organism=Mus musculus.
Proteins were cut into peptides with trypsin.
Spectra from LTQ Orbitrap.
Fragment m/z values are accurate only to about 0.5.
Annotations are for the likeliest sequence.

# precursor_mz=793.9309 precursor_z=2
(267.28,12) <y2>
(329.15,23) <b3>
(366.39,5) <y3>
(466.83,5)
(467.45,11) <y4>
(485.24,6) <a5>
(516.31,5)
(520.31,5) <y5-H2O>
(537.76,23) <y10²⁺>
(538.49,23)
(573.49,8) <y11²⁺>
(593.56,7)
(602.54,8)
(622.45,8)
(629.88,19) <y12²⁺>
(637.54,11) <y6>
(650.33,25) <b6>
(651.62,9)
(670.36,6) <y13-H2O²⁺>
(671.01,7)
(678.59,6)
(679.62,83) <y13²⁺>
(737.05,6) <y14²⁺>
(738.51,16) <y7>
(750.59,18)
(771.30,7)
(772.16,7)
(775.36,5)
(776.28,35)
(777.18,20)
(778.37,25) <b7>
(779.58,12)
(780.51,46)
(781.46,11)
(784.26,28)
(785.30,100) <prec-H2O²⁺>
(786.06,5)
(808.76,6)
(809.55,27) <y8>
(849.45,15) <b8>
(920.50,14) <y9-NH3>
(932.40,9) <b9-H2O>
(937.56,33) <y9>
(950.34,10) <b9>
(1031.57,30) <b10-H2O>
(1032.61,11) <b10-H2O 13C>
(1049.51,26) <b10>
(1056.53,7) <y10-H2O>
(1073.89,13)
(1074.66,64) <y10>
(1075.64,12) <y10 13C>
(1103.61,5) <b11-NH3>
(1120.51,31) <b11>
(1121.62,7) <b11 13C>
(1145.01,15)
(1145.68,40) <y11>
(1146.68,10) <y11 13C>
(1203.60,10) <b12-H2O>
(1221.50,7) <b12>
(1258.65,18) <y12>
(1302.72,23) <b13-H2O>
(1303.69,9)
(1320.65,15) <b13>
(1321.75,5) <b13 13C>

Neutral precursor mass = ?
It comes to 1585.847 Da, via (m/z − 1.00728) × 2.

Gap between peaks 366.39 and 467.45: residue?
The distance between the peaks is 101.06, which fits the residue mass of threonine (T), 101.05.

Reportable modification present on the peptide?
Yes. Modification entry: a heavy SILAC label on K15.

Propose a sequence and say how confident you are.
NDVLAHQATVATVNK(+6) (prob. 0.99)

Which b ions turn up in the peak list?
b3, b6, b7, b8, b9, b10, b11, b12 and b13.

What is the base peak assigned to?
The annotation at m/z 785.30 is prec-H2O²⁺, which stands for the whole peptide after loss of water.

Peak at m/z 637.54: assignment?
m/z 637.54 is due to y6, that is, the last 6 residues (VATVNK), charge 1+.